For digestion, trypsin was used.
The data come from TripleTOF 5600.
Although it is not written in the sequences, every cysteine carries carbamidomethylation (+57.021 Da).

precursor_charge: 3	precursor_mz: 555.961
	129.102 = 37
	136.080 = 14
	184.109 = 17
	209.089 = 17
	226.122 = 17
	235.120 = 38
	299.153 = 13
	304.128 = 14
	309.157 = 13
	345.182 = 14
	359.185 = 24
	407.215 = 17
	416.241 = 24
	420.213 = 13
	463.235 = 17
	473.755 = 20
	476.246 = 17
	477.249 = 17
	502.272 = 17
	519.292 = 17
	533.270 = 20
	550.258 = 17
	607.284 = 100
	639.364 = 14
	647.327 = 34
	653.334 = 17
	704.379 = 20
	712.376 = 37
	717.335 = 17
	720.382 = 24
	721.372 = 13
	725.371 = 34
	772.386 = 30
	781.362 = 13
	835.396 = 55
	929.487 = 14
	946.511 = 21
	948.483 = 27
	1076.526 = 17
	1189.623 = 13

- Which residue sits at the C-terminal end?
  The residue is lysine (K).

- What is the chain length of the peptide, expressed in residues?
  Its length is 15 residues.

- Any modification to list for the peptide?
  No modifications to list.

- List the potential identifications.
  NKPHIQLDIGSGQMK
Posterior probability: 99%

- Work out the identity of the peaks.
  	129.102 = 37 y1-H2O
	136.080 = 14 ?
	184.109 = 17 ?
	209.089 = 17 ?
	226.122 = 17 b2-NH3
	235.120 = 38 PH internal
	299.153 = 13 ?
	304.128 = 14 ?
	309.157 = 13 ?
	345.182 = 14 ?
	359.185 = 24 ?
	407.215 = 17 ?
	416.241 = 24 b7^2
	420.213 = 13 ?
	463.235 = 17 y4
	473.755 = 20 b8^2
	476.246 = 17 ?
	477.249 = 17 b4
	502.272 = 17 ?
	519.292 = 17 ?
	533.270 = 20 ?
	550.258 = 17 y5
	607.284 = 100 y6
	639.364 = 14 ?
	647.327 = 34 ?
	653.334 = 17 ?
	704.379 = 20 ?
	712.376 = 37 y13^2
	717.335 = 17 ?
	720.382 = 24 y7
	721.372 = 13 ?
	725.371 = 34 ?
	772.386 = 30 ?
	781.362 = 13 ?
	835.396 = 55 y8
	929.487 = 14 b8-NH3
	946.511 = 21 b8
	948.483 = 27 y9
	1076.526 = 17 y10
	1189.623 = 13 y11